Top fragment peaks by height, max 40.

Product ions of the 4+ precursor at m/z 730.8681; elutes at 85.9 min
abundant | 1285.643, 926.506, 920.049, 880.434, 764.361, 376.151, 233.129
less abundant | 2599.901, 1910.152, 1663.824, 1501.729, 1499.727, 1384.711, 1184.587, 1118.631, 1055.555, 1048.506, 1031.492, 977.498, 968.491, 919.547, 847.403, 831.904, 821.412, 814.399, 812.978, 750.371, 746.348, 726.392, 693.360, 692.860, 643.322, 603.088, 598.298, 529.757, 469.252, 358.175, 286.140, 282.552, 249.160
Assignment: SPPYTAFLGNLPYDVTEESIKEFFR
Match probability: 99%
Mods: none
Formula: C137H198N30O41
Share of listed intensity explained: 63%
Bonds covered: 13 of 24
Source protein: Eukaryotic translation initiation factor 4B (EIF4B, P23588)
Protein's organism: Homo sapiens
Measured neutral mass: 2919.443 Da
Peak assignments:
  376.151 internal PYD
  1285.643 y10
  880.434 y14++
  926.506 y7
  764.361 b7
  1184.587 y9
  1499.727 y12
  726.392 y5
  1055.555 y8
  831.904 y13++
  643.322 y10++
  598.298 y4
  746.348 b7-H2O
  358.175 internal PPY
  1048.506 b10
  693.360 internal PYTAFL
  1384.711 y11
  750.371 y12++
  1031.492 b10-NH3
  692.860 y11++
  469.252 y3

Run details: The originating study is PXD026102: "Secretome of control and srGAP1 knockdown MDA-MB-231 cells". The biological source of the sample is Homo sapiens. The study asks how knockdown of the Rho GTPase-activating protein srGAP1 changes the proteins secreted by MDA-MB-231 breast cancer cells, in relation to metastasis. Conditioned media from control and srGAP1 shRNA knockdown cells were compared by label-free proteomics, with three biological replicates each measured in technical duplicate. The digestion used trypsin. Recorded on Q Exactive HF.